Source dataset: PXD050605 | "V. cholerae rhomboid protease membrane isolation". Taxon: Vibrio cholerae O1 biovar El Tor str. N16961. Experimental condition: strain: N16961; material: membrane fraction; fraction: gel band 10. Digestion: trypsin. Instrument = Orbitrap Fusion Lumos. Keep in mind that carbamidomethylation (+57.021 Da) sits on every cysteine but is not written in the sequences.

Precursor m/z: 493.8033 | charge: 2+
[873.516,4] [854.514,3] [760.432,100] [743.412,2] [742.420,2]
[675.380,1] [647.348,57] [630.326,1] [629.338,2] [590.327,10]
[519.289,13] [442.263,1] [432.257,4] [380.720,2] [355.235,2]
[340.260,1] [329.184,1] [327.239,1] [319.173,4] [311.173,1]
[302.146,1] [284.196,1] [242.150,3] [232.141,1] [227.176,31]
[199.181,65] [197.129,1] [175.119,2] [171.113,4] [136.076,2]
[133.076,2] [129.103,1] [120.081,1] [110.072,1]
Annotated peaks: 171.113 int. LG, 175.119 y1, 199.181 a2, 227.176 b2, 232.141 y2, 242.150 int. LGA, 284.196 int. ILG, 302.146 y3-NH3, 319.173 y3, 329.184 int. LGAS, 340.260 b3, 355.235 int. ILGA, 380.720 y8++, 432.257 y4, 519.289 y5, 590.327 y6, 629.338 y7-H2O, 630.326 y7-NH3, 647.348 y7, 742.420 y8-H2O, 743.412 y8-NH3, 760.432 y8, 873.516 y9
ID: LILGASLSGR
Reliability: 0.99
Calculated mass: 985.5920 Da; Mass error: +0.0 ppm; Cleavages seen: 9 of 9; Taxon: Vibrio cholerae; Precursor neutral mass: 985.592 Da; Residues whose order the peaks leave open: none